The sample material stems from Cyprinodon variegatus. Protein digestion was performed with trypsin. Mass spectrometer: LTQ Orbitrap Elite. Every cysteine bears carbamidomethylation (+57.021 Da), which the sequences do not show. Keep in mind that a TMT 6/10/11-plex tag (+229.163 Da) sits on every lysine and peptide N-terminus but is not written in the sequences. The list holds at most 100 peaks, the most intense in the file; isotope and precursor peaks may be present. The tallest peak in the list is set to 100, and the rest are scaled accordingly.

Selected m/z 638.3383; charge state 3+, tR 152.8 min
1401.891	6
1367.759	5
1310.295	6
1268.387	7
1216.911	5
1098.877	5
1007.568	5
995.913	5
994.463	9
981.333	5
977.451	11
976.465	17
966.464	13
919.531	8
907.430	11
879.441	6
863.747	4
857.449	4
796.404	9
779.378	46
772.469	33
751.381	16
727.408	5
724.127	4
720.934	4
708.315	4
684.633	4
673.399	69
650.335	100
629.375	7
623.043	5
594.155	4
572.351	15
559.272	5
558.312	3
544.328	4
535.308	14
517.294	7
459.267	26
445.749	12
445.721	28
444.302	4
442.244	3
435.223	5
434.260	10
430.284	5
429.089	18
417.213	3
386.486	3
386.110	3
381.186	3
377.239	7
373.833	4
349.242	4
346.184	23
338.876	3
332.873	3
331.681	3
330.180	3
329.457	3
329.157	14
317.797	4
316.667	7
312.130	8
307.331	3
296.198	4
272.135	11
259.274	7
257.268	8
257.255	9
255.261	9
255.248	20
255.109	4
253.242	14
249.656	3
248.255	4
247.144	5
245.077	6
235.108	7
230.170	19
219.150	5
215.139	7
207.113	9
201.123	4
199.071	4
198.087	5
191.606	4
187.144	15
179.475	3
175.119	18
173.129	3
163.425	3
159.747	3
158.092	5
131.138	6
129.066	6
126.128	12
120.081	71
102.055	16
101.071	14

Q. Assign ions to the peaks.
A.
175.119 y1+
346.184 y3+
459.267 y4+
572.351 y5+
673.399 y6+
772.469 y7+
919.531 y8+
377.239 b1+
434.260 b2+
535.308 b3+
650.335 b4+
779.378 b5+
907.430 b6+
994.463 b7+
158.092 y1-NH3+
272.135 y2-NH3+
329.157 y3-NH3+
442.244 y4-NH3+
517.294 b3-H2O+
976.465 b7-H2O+
349.242 a1+
751.381 a5+
879.441 a6+
173.129 internal VT-CO
187.144 internal TI-CO
201.123 internal VT
207.113 internal SF-CO
215.139 internal TI
219.150 internal FV-CO
235.108 internal SF
245.077 internal DE
247.144 internal FV
435.223 internal SFVT
101.071 imm(Q)
102.055 imm(E)
120.081 imm(F)
230.170 cleaved tag
126.128 reporter
131.138 reporter

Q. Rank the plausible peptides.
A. FGTDEQSFVTILGNR
How sure: firm

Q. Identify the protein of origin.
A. Annexin (A0A3Q2DYM4), residues 183 to 197; the same sequence is also encoded elsewhere (other genes: 1).

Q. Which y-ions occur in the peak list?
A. y1, y3, y4, y5, y6, y7 and y8.

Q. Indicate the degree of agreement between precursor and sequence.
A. The mass error is +2.0 ppm, as the calculated m/z is 638.3371.

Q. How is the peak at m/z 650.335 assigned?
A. It is b4+ at m/z 650.335: the first 4 residues (FGTD), charge 1+.